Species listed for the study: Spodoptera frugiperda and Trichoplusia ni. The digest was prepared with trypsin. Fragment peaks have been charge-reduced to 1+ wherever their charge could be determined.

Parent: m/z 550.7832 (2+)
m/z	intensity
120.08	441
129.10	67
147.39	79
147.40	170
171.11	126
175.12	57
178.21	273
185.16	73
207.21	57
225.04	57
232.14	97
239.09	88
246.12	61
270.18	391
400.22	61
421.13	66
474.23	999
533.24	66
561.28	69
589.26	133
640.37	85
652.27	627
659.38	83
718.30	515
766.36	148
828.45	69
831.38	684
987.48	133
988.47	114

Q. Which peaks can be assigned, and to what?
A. 474.23 y(4), 831.38 y(7), 718.30 y(6), 270.18 b(3), 987.48 y(9), 589.26 y(5), 171.11 b(2), 175.12 y(1)

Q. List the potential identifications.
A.
1. LGVIEDPSN(+0.98)R (0.95)

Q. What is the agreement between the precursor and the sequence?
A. Since the calculated m/z is 550.7828, the error works out to +0.8 ppm.

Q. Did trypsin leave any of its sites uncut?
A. No missed sites.

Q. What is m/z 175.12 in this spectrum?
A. The signal at m/z 175.12 corresponds to y(1), namely the last residue (R), charge 1+.

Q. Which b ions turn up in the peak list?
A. b2 and b3.